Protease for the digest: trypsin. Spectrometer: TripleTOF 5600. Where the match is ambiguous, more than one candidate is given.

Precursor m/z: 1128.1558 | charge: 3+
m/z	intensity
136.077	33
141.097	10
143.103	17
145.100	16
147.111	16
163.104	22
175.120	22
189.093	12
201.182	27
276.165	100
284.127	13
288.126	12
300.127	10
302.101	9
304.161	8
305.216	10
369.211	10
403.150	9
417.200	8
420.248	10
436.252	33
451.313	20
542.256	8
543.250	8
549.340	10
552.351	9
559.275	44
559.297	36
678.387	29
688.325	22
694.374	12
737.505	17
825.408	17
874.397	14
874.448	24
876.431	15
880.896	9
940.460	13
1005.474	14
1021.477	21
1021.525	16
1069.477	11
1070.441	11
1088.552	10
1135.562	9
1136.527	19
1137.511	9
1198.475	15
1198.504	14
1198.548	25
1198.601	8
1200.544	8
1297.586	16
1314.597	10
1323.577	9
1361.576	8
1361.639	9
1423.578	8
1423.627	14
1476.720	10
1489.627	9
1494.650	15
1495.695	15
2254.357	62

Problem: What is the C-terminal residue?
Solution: R = arginine.

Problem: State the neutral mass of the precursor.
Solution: It comes to 3381.446 Da, via (m/z − 1.00728) × 3.

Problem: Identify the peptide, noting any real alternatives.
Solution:
#1 (itraq8)-MLEM(ox)DEEYQGNVEATGEDFSVEPADTR [0.98]

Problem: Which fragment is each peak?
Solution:
| m/z | ion |
|---|---|
| 276.165 | y2 |
| 559.275 | y5 |
| 136.077 | Y immonium |
| 436.252 | b1 |
| 678.387 | b3 |
| 1198.548 | b7 |
| 688.325 | y6 |
| 175.120 | y1 |
| 1021.477 | y9 |
| 1136.527 | y10 |
| 825.408 | b4 |
| 1297.586 | b8-CH4SO |
| 1494.650 | y14 |
| 1423.627 | y13 |
| 940.460 | b5 |
| 1069.477 | b6 |
| 300.127 | internal QGN |
| 549.340 | b2 |
| 1489.627 | b9 |
| 1361.576 | b8 |
| 542.256 | y5-NH3 |

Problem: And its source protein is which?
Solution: Large ribosomal subunit protein uL18 C-terminal eukaryotes domain-containing protein (Ahy_B02g057460, A0A445ACF8), residues 112 to 138.

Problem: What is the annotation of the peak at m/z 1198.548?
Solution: That's b7 at m/z 1198.548, in other words the first 7 residues (MLEMDEE), charge 1+.

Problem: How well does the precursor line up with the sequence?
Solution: The theoretical m/z is 1128.1675, which gives an error of -10.4 ppm.

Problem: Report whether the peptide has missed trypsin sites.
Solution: Zero.